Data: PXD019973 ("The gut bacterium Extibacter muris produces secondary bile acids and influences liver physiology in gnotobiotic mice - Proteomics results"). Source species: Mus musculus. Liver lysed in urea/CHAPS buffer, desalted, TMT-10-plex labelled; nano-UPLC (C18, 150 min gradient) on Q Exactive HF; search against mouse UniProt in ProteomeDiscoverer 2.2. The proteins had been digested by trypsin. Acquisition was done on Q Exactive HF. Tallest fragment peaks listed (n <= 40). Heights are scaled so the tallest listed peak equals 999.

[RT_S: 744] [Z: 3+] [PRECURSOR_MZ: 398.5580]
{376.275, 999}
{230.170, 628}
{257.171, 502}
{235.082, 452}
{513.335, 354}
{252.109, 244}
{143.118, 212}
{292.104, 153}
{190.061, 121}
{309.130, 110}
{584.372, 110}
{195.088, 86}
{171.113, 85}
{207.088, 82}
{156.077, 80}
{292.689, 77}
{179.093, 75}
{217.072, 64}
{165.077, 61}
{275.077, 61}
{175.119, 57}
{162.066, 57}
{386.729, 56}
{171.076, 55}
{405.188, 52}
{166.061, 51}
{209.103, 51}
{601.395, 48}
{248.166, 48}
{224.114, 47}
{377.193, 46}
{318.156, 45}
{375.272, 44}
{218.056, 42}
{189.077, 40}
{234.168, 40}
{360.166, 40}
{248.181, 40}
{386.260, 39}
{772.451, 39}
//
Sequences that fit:
1) NHGISTAHK(+229.16) (very high, 99%)
Mods: a TMT 6/10/11-plex tag on K9; Formula: C48[13C]4H85N16[15N]O15; Mass error: +0.5 ppm; Taxon: Mus musculus; Measured neutral mass: 1192.652 Da
Fragment ions: 376.275: y1, 230.170: whole tag, 257.171: y2^2, 235.082: b2-NH3, 513.335: y2, 252.109: b2, 143.118: int(GI-CO), 292.104: b3-NH3, 309.130: b3, 584.372: y3, 195.088: int(HG), 171.113: int(GI), 292.689: y3^2, 386.729: y5^2, 405.188: b4-NH3, 209.103: int(AH), 224.114: a2, 772.451: y5